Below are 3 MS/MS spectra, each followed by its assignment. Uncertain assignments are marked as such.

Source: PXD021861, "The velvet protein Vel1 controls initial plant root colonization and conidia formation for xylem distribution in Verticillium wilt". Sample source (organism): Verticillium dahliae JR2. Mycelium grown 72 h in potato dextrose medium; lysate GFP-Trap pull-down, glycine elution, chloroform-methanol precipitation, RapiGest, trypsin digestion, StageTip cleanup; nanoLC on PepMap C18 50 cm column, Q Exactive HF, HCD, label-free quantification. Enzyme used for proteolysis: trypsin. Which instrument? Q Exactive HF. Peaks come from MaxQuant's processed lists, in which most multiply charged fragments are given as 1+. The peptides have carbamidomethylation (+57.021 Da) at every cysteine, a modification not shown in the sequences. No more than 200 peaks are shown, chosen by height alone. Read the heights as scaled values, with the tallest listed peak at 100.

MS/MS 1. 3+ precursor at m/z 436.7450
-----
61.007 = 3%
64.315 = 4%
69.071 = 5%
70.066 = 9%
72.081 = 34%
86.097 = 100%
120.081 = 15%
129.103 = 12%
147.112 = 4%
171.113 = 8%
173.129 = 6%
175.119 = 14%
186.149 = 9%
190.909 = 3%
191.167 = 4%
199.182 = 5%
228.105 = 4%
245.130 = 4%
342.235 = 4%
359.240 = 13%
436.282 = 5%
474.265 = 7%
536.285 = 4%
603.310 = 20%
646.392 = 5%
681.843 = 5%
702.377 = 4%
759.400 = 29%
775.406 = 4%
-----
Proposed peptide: unidentified
Observed mass: 1307.213 Da

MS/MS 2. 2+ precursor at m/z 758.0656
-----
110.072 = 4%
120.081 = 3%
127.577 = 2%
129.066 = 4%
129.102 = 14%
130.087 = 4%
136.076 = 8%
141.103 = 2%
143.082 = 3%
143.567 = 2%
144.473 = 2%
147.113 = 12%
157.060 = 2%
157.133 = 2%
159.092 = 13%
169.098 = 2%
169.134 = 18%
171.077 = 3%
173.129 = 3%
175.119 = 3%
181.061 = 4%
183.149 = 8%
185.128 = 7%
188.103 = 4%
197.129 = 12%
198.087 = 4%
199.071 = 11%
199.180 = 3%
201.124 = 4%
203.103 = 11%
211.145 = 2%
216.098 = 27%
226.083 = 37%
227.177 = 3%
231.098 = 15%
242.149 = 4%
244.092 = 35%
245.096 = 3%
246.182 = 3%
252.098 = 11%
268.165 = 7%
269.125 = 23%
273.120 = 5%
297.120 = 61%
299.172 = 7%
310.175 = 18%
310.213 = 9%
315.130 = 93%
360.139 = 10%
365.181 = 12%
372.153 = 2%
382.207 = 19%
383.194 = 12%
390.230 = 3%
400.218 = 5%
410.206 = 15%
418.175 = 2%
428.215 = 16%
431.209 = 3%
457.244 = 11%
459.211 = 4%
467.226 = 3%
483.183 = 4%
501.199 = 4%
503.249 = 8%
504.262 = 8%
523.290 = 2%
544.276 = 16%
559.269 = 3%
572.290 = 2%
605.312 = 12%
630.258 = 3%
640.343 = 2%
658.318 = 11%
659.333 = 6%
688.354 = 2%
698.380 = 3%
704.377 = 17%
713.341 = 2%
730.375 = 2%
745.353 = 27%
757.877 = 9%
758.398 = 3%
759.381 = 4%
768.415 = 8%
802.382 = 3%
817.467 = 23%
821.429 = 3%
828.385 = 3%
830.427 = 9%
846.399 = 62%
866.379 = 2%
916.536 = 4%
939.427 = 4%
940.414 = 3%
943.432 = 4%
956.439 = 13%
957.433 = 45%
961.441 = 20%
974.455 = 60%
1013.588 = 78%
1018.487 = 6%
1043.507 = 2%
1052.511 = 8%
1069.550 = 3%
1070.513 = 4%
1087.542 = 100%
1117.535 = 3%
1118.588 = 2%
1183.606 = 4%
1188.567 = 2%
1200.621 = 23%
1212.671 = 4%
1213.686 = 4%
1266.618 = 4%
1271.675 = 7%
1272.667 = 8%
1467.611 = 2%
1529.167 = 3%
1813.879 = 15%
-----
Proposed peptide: none found
Observed mass: 1514.117 Da

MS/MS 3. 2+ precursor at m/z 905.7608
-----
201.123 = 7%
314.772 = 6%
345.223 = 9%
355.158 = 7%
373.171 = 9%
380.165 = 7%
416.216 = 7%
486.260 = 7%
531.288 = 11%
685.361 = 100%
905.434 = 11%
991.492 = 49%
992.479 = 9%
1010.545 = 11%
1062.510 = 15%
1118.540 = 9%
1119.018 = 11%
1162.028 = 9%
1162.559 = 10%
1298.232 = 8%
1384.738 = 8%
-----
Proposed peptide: unidentified
Observed mass: 1809.507 Da